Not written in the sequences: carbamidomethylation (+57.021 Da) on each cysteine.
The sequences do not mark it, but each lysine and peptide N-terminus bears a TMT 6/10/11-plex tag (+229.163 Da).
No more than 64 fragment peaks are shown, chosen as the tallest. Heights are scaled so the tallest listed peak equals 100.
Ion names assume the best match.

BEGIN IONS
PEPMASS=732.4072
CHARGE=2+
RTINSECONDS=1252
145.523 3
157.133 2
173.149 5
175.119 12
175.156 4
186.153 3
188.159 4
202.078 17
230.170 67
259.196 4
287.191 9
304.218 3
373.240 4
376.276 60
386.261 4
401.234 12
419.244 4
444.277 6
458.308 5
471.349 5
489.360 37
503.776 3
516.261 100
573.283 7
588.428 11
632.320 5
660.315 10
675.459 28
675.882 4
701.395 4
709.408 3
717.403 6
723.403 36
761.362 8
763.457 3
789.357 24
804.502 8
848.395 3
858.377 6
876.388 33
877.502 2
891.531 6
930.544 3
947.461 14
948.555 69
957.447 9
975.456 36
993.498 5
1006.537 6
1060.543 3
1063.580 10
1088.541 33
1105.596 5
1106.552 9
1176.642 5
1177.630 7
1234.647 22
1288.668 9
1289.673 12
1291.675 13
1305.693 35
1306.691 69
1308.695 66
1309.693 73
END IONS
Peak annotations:
y(1): 376.276
y(2): 489.360
y(3): 588.428
y(4): 675.459
y(5): 804.502
y(6): 891.531
y(7): 948.555
y(8): 1063.580
y(9): 1177.630
b(1): 287.191
b(2): 401.234
b(3): 516.261
b(4): 573.283
b(5): 660.315
b(6): 789.357
b(7): 876.388
b(8): 975.456
b(9): 1088.541
y(2)-18: 471.349
y(7)-18: 930.544
b(7)-18: 858.377
b(8)-18: 957.447
a(1): 259.196
a(2): 373.240
a(5): 632.320
a(6): 761.362
a(7): 848.395
a(8): 947.461
a(9): 1060.543
precursor-18^2: 723.403
whole tag: 230.170
Interpretation: GNDGSESVLK
Assignment confidence: 99%
Next best: -
Modified residues: only the fixed ones
Elemental formula: C56[13C]8H108N14[15N]2O22
Theoretical neutral mass: 1462.8033 Da
Intensity explained: 61%
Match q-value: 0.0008
Order not fixed by the main ion series: none

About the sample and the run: Origin (species): Chryseobacterium sp. P567. Recorded for this sample: strain: WX1; material: cells; time: 24 h; medium: doxycycline degradation medium. The enzyme used for digestion was trypsin. How were the spectra acquired? On Orbitrap Exploris 480, using HCD.